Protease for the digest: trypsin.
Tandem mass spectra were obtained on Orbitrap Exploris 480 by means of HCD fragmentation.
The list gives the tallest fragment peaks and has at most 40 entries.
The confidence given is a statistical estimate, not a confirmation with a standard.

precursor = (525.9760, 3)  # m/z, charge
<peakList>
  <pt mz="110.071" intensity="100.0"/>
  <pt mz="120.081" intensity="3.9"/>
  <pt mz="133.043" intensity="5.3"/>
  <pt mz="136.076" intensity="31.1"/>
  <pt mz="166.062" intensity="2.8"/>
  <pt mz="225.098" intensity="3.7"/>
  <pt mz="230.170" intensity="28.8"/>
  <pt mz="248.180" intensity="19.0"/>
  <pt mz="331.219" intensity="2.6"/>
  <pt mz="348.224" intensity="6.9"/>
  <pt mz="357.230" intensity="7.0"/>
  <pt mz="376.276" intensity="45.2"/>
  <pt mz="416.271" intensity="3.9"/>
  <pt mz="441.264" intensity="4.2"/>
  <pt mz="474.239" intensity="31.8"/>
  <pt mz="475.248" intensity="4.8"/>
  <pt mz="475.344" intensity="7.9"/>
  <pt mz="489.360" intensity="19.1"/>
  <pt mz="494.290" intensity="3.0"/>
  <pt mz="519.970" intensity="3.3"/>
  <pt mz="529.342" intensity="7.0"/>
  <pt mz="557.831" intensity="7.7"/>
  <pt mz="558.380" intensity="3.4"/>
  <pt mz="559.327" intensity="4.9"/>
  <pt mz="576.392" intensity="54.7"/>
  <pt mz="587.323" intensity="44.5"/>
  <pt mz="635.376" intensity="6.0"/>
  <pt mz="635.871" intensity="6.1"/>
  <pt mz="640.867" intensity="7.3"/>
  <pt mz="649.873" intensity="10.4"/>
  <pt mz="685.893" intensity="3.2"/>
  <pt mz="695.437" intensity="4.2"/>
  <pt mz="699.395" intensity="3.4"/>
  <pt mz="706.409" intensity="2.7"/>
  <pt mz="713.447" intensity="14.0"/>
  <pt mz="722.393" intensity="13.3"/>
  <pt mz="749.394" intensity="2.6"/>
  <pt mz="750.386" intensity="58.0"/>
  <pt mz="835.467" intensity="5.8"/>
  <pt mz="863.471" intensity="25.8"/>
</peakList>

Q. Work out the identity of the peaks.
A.
- imm H, 110.071
- imm Y, 136.076
- int. HS, 225.098
- tag ion, 230.170
- a1, 331.219
- y4-H2O++, 348.224
- y4++, 357.230
- y1, 376.276
- b2, 474.239
- y2, 489.360
- prec-H2O+++, 519.970
- y3-H2O, 558.380
- a3, 559.327
- y3, 576.392
- b3, 587.323
- y4-H2O, 695.437
- y4, 713.447
- a4, 722.393
- b4, 750.386
- b5, 863.471

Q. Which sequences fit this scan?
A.
  (tmt)-EDLYLHSLK(tmt) [99%]

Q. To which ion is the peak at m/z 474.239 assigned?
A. Peak at m/z 474.239, assigned b2: the first 2 residues (ED), charge 1+.

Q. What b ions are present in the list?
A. b2, b3, b4 and b5.